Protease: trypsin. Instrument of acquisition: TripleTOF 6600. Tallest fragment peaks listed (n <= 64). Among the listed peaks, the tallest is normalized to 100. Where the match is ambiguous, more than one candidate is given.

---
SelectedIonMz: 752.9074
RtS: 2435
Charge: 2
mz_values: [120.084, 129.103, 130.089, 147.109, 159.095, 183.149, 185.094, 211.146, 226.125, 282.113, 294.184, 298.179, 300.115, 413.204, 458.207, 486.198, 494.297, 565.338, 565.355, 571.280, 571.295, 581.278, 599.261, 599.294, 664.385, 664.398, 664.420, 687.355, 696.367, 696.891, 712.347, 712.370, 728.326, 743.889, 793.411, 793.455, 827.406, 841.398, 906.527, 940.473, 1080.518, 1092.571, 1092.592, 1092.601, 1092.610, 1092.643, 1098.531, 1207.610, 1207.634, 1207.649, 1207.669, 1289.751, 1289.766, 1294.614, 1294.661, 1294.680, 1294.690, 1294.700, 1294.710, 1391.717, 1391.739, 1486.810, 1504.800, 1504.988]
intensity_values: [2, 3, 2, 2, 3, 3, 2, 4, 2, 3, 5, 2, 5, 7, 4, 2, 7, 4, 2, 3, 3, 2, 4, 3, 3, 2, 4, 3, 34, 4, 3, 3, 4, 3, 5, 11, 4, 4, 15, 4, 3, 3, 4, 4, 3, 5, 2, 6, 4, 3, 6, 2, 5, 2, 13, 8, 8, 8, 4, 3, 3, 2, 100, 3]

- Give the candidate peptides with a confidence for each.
  1. LPSDWLEVASLFK, 99%

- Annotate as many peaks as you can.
  - precursor, 1504.80
- y12^2, 696.37
- y8, 906.53
- y11, 1294.66
- y7, 793.46
- b4, 413.20
- y4, 494.30
- y2, 294.18
- int(PSD), 300.12
- b7, 841.40
- b2, 211.15
- y5, 565.34
- b8, 940.47
- y10, 1207.63
- int(PSDWLE), 728.33
- a2, 183.15
- b5, 599.29
- y12-H2O^2, 687.36
- y12, 1391.72
- y1-H2O, 129.10
- a5, 571.30
- precursor-H2O^2, 743.89
- b6, 712.37
- b10-H2O, 1080.52
- y9, 1092.61
- int(PSD-H2O), 282.11
- y1, 147.11
- int(PSDW), 486.20
- b10, 1098.53
- b5-H2O, 581.28
- y6, 664.40
- b3, 298.18
- immonium F, 120.08
- y1-NH3, 130.09

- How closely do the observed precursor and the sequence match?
  That is an error of +1.9 ppm, since the calculated m/z is 752.9059.

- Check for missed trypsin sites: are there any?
  No, none.

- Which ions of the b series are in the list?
  b2, b3, b4, b5, b6, b7, b8 and b10.